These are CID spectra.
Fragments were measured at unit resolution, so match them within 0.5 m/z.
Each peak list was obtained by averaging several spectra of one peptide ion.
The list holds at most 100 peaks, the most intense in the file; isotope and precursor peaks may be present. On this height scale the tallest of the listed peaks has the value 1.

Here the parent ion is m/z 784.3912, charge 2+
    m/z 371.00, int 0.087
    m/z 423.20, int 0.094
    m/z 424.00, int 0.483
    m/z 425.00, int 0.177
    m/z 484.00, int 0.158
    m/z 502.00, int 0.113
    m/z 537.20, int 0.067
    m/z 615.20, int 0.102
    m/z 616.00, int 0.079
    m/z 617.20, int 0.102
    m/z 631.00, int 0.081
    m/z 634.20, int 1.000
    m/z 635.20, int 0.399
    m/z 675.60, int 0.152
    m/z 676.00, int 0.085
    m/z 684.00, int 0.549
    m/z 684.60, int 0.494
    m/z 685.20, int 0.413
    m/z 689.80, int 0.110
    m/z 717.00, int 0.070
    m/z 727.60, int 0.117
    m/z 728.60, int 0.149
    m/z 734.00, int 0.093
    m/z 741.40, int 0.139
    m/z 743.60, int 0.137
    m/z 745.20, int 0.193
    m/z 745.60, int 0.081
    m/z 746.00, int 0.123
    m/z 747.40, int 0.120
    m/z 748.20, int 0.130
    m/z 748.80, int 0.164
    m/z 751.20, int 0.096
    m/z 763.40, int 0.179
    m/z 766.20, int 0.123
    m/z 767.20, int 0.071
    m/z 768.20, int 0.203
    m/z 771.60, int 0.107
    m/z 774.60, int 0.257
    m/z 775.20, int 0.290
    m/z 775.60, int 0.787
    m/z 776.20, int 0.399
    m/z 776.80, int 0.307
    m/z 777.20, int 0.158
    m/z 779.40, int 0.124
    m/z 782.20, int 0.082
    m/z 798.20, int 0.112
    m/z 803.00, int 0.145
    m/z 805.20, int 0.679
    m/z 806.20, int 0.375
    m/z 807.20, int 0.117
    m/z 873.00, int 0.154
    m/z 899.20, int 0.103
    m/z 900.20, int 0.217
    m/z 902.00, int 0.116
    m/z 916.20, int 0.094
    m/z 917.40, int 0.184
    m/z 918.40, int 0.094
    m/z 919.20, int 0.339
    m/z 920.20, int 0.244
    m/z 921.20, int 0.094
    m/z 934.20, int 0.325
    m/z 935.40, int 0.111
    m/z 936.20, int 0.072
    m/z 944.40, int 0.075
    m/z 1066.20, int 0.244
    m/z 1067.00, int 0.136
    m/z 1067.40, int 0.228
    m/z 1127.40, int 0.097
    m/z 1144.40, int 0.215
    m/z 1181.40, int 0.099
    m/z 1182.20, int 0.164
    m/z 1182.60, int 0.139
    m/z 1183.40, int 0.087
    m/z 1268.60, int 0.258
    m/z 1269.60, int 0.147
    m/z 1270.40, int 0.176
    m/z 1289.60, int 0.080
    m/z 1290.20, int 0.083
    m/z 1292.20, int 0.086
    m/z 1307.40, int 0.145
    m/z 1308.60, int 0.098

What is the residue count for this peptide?
Number of residues: 14.

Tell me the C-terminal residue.
Lysine, symbol K.

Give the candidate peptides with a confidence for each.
{"ISVSDFNGNPIYNK": 0.99}

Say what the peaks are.
424.00 -> y3 | 425.00 -> y3 iso1 | 484.00 -> b5-18 | 502.00 -> b5 | 537.20 -> y4 | 634.20 -> y5 | 635.20 -> y5 iso1 | 684.00 -> y12^2 | 745.20 -> b7-18 | 748.20 -> y6 | 775.60 -> precursor-18^2 | 776.20 -> precursor-17^2 | 805.20 -> y7 | 806.20 -> y7 iso1 | 916.20 -> b9-18 | 919.20 -> y8 | 920.20 -> y8 iso1 | 934.20 -> b9 | 1066.20 -> y9 | 1067.00 -> y9 iso1 | 1144.40 -> b11 | 1181.40 -> y10 | 1307.40 -> b12 | 1308.60 -> b12 iso1

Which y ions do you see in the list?
y3, y4, y5, y6, y7, y8, y9, y10 and y12.

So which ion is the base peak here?
m/z 634.20 is labelled y5, which refers to the last 5 residues (PIYNK), charge 1+.

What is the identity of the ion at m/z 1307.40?
You are looking at b12 at m/z 1307.40, which corresponds to the first 12 residues (ISVSDFNGNPIY), charge 1+.

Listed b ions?
b5, b9, b11 and b12.